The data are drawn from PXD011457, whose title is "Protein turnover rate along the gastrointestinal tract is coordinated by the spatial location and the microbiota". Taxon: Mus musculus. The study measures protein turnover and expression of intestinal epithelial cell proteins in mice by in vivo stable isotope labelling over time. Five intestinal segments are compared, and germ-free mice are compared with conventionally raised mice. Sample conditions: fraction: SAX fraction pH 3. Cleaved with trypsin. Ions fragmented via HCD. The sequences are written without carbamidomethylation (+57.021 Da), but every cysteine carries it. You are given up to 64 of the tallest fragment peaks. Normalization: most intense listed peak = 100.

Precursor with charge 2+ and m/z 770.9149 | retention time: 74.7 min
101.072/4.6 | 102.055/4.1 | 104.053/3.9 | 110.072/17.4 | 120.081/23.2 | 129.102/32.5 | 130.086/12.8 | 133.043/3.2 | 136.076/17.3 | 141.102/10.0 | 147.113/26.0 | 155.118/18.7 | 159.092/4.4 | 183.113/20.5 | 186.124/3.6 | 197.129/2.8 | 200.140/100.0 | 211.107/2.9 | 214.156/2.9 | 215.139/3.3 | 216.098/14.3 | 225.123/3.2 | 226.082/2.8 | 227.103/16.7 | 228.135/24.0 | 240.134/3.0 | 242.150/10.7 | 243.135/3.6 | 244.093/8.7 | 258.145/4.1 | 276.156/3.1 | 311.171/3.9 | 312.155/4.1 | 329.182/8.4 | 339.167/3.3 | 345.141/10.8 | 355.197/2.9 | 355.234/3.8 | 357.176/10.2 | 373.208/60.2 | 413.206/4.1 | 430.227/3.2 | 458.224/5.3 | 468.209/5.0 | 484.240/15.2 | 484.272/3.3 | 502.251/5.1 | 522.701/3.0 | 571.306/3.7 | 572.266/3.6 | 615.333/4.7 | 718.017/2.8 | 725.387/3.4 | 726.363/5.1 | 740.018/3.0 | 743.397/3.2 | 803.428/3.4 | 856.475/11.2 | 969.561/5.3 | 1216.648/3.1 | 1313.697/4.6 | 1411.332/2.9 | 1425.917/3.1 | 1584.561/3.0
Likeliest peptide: NITNELLQIEPEK
Probability: 99%
Elemental formula: C67H113N17O24
Theoretical neutral mass: 1539.8144 Da
Precursor error: +0.5 ppm
Share of listed intensity explained: 73%
Backbone bonds with an ion: 10 of 12
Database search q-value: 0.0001
From protein: Periplakin (Ppl, Q9R269)
Location: 549-561
Organism: Mus musculus
Observed mass: 1539.815 Da
Residues whose order the peaks leave open: N1-I2, N4-E5
Explained peaks:
mz,ion
147.113,y1
276.156,y2
373.208,y3
502.251,y4
615.333,y5
743.397,y6
856.475,y7
969.561,y8
1313.697,y11
228.135,b2
329.182,b3
572.266,b5
129.102,y1-H2O
130.086,y1-NH3
258.145,y2-H2O
355.197,y3-H2O
484.240,y4-H2O
725.387,y6-H2O
726.363,y6-NH3
211.107,b2-NH3
311.171,b3-H2O
312.155,b3-NH3
200.140,a2
197.129,int IT-H2O
214.156,int LQ-CO
215.139,int IT
216.098,int TN
225.123,int EL-H2O
226.082,int NE-H2O
227.103,int EP
242.150,int LQ
243.135,int EL
244.093,int NE
339.167,int NEL-H2O
345.141,int TNE
355.234,int LLQ
357.176,int NEL
458.224,int ITNE
101.072,Imm-Q
102.055,Imm-E